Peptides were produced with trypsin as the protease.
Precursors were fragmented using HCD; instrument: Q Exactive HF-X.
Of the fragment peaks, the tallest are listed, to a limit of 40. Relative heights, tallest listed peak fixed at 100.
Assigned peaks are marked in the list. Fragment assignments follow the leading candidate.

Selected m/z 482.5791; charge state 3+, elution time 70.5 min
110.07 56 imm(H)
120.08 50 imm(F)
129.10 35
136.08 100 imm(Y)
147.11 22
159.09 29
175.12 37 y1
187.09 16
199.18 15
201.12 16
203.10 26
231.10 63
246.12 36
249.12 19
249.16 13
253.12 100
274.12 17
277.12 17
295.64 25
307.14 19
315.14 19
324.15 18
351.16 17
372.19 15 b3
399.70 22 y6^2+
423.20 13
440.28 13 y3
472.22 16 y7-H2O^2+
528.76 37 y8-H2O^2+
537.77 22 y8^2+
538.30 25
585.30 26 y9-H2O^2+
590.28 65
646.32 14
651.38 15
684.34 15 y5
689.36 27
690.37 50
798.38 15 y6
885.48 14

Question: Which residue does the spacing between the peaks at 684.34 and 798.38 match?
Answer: The gap comes to 114.04. The residue that fits is asparagine (N), residue mass 114.04.

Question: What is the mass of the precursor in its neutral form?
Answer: The calculation (m/z − 1.00728) × 3 returns 1444.715 Da.

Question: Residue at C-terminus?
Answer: That is arginine (R).

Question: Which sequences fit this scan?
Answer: (-17.03)-QFLIYNEDHKR [0.99]

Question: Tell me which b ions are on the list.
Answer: b3.

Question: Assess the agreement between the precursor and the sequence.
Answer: The error is +3.8 ppm relative to the theoretical m/z of 482.5772.